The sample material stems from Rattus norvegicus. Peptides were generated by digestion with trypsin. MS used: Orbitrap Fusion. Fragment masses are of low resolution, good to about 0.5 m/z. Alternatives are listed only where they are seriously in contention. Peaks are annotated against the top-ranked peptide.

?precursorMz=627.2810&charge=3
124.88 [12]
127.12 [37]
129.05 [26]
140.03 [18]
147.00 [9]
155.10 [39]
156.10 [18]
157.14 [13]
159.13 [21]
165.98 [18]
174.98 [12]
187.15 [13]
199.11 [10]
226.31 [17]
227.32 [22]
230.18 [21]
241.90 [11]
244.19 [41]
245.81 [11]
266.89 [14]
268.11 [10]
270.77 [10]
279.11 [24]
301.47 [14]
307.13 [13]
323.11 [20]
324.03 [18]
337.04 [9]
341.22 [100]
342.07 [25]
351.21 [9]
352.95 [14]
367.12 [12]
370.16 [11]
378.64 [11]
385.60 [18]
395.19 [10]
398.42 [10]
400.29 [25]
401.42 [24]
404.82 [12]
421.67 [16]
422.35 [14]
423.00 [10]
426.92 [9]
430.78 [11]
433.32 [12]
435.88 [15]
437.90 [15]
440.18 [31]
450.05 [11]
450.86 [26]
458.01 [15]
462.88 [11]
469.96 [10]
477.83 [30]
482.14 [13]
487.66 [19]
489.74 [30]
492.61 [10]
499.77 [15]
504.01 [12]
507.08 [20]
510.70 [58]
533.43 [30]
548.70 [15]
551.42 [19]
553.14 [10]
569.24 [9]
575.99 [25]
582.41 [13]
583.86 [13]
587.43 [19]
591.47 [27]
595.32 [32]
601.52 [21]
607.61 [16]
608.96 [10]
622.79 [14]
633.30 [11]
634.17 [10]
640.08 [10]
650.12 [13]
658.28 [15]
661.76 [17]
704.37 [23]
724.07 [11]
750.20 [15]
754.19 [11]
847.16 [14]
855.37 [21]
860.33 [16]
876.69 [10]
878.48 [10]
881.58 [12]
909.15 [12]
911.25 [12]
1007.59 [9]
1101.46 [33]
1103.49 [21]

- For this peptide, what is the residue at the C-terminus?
  K (lysine).

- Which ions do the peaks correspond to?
  - 244.19: y2
- 341.22: y3
- 704.37: y6
- 878.48: y8
- 591.47: y11++
- 155.10: b2
- 127.12: a2
- 440.18: a5 or y8++

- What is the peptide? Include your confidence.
  GPSPEGSSSSESSPEHPPK [0.99]

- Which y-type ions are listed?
  y2, y3, y6, y8 and y11.